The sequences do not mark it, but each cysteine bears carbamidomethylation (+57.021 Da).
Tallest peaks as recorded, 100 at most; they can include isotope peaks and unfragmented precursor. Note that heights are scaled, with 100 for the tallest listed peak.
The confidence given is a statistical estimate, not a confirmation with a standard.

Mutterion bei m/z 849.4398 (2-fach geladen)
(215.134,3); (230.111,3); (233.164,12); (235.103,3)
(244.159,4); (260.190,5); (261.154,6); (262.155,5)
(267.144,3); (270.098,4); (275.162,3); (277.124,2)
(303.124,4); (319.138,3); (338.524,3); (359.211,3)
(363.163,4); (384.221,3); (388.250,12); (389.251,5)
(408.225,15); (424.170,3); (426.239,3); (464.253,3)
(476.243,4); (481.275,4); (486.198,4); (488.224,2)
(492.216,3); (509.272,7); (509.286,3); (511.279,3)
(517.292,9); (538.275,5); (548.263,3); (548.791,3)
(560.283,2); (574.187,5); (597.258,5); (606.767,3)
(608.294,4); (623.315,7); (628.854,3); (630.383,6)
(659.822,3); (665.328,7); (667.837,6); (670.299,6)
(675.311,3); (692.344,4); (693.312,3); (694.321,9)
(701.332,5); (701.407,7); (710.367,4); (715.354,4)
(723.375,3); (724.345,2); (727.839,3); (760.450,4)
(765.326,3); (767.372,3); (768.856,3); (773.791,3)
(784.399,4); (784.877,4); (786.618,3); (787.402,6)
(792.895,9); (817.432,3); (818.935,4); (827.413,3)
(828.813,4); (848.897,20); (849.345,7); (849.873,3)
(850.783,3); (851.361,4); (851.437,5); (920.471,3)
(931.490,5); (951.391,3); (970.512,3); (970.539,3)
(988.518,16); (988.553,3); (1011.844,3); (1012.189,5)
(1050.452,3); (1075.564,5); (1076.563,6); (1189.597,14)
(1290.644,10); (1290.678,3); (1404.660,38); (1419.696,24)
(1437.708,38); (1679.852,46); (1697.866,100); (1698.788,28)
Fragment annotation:
- 260.190: y2 +IK
- 388.250: y4 +GA
- 517.292: y5 +E
- 630.383: y6 +I
- 701.407: y7 +A
- 931.490: y9 +TE
- 988.518: y10 +G
- 1075.564: y11 +S
- 538.275: y11²⁺
- 1189.597: y12 +N
- 1290.644: y13 +T
- 1437.708: y14 +F
- 792.895: y15²⁺ +F
- 261.154: b2 +IF
- 408.225: b3 +F
- 509.272: b4 +T
- 623.315: b5 +N
- 767.372: b7 +SG
- 970.512: y10-H2O
- 1419.696: y14-H2O
- 710.367: y14-H2O²⁺
- 692.344: b6-H2O
- 693.312: b6-NH3
- 233.164: a2
- 481.275: a4
- 1697.866: parent
- 363.163: int(FTN)
- 389.251: y4 iso1
- 1076.563: y11 iso1
Match: IFFTNSGTEAIEGAIK
Confidence: very high
Mods: none; Formula: C77H120N18O25; Precursor error: -1.3 ppm; Explained intensity: 48%; Bond coverage: 12 of 15; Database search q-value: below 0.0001; Precursor neutral mass: 1696.865 Da; Order not shown by the fragments: T8-E9, G13-A14, I15-K16

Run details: Protease used: trypsin.